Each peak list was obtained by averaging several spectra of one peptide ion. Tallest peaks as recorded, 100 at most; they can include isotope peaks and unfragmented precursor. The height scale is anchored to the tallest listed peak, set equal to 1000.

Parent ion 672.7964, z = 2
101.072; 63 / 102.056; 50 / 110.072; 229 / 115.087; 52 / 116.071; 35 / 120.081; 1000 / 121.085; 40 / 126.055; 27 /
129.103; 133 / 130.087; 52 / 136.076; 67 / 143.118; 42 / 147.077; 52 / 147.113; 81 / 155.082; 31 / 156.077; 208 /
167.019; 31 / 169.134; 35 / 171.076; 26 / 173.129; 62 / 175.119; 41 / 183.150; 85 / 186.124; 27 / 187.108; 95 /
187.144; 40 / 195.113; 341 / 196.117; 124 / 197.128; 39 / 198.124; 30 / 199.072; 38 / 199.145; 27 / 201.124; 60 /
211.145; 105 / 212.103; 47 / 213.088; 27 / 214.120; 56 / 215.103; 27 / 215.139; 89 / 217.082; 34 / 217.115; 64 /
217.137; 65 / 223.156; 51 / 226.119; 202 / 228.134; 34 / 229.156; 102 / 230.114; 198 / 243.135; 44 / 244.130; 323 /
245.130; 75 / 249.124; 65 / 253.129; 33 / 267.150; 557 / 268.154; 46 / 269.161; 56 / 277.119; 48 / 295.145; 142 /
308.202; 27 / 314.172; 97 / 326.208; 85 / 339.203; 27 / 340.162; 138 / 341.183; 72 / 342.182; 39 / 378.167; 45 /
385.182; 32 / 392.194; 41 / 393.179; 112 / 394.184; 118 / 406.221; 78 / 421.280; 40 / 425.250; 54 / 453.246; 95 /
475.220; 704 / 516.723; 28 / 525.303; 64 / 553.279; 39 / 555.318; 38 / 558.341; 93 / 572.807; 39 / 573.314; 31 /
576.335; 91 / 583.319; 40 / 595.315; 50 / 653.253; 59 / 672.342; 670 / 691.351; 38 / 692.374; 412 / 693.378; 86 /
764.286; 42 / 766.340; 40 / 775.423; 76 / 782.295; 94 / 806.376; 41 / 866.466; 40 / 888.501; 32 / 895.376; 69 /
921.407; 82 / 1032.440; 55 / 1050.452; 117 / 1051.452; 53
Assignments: 156.077 [y1+], 269.161 [y2+], 406.221 [y3+], 576.335 [y5+], 691.351 [y6+], 806.376 [y7+], 921.407 [y8+], 1050.452 [y9+], 295.145 [b2+], 1032.440 [y9-H2O+], 516.723 [y9-H2O++], 267.150 [a2+], 102.056 [immonium E], 110.072 [immonium H], 120.081 [immonium F], 121.085 [immonium F iso1], 268.154 [a2+ iso1], 1051.452 [y9+ iso1]
Proposed peptide: FFEDDDGLHIH
Confidence: confident
Modifications: none | Elemental formula: C61H81N15O20 | Theoretical neutral mass: 1343.5782 Da | Intensity explained: 29% | Cleavages seen: 8 of 10 | Protein match: Magnesium transport protein CorA (corA, P0ABI4) | Organism: Escherichia coli | Order not fixed by the main ion series: G7-L8

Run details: The sample material stems from Escherichia coli. The peptide ions were fragmented by HCD.